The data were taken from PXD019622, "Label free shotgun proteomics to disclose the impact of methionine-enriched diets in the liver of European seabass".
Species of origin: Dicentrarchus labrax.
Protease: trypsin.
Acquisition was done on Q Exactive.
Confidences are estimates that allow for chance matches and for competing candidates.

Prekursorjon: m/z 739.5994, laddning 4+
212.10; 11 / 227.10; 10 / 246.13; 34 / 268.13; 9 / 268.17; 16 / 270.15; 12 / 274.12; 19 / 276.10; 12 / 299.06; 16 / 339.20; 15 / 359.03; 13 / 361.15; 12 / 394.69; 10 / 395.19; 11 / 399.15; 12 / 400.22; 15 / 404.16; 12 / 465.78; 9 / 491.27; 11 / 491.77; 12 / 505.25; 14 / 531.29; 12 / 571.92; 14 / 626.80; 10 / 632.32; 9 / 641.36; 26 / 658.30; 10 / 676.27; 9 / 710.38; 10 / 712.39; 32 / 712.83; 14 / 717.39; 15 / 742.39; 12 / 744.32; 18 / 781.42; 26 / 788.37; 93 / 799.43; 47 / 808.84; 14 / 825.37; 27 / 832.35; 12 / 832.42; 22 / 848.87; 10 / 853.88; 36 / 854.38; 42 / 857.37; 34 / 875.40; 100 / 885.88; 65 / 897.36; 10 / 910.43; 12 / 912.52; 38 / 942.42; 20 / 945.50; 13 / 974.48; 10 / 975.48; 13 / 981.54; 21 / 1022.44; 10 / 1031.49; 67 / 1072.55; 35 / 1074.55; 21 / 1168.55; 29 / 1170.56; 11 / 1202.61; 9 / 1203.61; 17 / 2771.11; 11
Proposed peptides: {"TSGKPVAASLC(cam)IGPEGDM(ox)HGVSPGEC(cam)AVR": "99%"}
Precursor mass error: +0.0 ppm | Share of listed intensity explained: 73% | Cleavages seen: 16 of 28
Fragment matches: {"internal PE": 227.10, "internal LC(cam)-CO": 246.13, "internal PVA": 268.17, "internal LC(cam)": 274.12, "internal PVAA": 339.20, "internal SLC(cam)": 361.15, "y7++": 394.69, "internal PEGD": 399.15, "b9++": 400.22, "y4": 505.25, "y16+++": 571.92, "b7": 641.36, "y12++": 658.30, "b8": 712.39, "y14++": 744.32, "b9-H2O": 781.42, "y7": 788.37, "b9": 799.43, "y15++": 808.84, "y16-CH4SO++": 825.37, "y16-NH3++": 848.87, "y17-CH4SO++": 853.88, "y17-CH4SO++ M+1": 854.38, "y16++": 857.37, "y8": 875.40, "y17++": 885.88, "y18-CH4SO++": 910.43, "b10": 912.52, "y18++": 942.42, "y9": 974.48, "y9 M+1": 975.48, "y19++": 1022.44, "y10": 1031.49, "b11": 1072.55, "y11": 1168.55}